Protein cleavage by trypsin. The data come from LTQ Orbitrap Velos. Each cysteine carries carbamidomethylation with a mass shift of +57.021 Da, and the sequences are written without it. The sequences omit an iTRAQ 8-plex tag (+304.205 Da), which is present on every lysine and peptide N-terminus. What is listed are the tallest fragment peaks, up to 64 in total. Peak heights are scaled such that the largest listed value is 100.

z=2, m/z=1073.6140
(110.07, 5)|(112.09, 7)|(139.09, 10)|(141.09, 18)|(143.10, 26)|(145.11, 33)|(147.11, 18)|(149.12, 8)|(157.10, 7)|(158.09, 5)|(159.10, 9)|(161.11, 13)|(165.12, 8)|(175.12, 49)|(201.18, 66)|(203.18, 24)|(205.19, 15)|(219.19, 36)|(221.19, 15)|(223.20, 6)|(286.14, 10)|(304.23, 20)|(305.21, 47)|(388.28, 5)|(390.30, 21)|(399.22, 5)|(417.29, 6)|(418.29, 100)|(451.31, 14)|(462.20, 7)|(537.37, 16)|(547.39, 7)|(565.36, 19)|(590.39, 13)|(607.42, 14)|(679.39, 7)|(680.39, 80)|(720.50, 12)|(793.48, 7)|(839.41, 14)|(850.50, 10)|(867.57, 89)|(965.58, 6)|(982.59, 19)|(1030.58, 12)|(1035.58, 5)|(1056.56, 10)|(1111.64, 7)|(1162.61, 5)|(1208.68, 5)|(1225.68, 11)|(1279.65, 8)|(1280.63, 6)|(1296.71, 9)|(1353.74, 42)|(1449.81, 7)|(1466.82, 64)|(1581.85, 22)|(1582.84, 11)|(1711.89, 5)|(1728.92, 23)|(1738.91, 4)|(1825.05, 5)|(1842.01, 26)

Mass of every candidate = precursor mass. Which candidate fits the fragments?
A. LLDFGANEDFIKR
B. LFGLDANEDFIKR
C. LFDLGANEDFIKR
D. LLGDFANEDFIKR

Result: C, LFDLGANEDFIKR. Match counts for b and y ions: 15 for A, 15 for B, 19 for C and 13 for D.

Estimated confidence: 0.99
Fragment assignments: 112.09 -> immonium R-NH3 | 158.09 -> y1-NH3 | 175.12 -> y1 | 286.14 -> internal DLG | 305.21 -> tag ion | 390.30 -> a1 | 418.29 -> b1 | 537.37 -> a2 | 565.36 -> b2 | 590.39 -> y2-NH3 | 607.42 -> y2 | 680.39 -> b3 | 720.50 -> y3 | 793.48 -> b4 | 850.50 -> b5 | 867.57 -> y4 | 965.58 -> y5-NH3 | 982.59 -> y5 | 1035.58 -> b7 | 1111.64 -> y6 | 1225.68 -> y7 | 1279.65 -> b9 | 1296.71 -> y8 | 1353.74 -> y9 | 1449.81 -> y10-NH3 | 1466.82 -> y10 | 1581.85 -> y11 | 1711.89 -> y12-NH3 | 1728.92 -> y12